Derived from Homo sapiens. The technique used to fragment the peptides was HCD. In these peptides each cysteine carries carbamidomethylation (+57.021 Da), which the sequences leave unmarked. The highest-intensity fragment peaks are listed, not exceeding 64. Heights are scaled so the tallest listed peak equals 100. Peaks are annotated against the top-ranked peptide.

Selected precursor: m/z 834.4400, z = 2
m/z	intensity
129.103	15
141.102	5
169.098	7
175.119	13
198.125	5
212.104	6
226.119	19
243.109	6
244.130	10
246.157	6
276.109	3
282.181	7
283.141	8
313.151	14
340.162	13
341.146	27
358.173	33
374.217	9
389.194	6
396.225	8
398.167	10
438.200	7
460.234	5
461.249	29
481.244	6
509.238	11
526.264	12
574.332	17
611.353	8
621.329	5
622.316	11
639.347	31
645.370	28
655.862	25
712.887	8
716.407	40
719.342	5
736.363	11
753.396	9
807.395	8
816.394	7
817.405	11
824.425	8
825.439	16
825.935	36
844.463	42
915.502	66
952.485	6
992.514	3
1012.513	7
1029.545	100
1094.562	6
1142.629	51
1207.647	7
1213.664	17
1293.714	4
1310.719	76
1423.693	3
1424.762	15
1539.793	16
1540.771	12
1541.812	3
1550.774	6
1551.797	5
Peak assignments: 141.102 = int. PA-CO, 169.098 = int. PA, 175.119 = y1, 212.104 = int. NP, 226.119 = b2-H2O, 244.130 = b2, 246.157 = y2, 282.181 = int. PAL, 283.141 = int. NPA, 340.162 = b3-H2O, 341.146 = b3-NH3, 358.173 = b3, 374.217 = y3, 396.225 = int. NPAL, 398.167 = int. DNPA, 438.200 = b4-NH3, 461.249 = y4, 509.238 = b5-NH3, 526.264 = b5, 574.332 = y5, 611.353 = a6, 622.316 = b6-NH3, 639.347 = b6, 645.370 = y6, 655.862 = y13^2, 712.887 = y14^2, 716.407 = y7, 736.363 = b7-NH3, 753.396 = b7, 807.395 = b8-NH3, 824.425 = b8, 825.439 = prec-H2O^2, 825.935 = prec-NH3^2, 844.463 = y8, 915.502 = y9, 952.485 = b9, 1012.513 = y10-NH3, 1029.545 = y10, 1094.562 = b11, 1142.629 = y11, 1207.647 = b12, 1213.664 = y12, 1310.719 = y13, 1424.762 = y14, 1539.793 = y15
Plausible peptides:
#1 KDNPALNAQAALSQAR 99%
Formula: C69H118N24O24
Theoretical neutral mass: 1666.8751 Da
Protein match: Protein ZNRD2 (ZNRD2, O60232)
Protein positions: 82-97
Order not fixed by the main ion series: none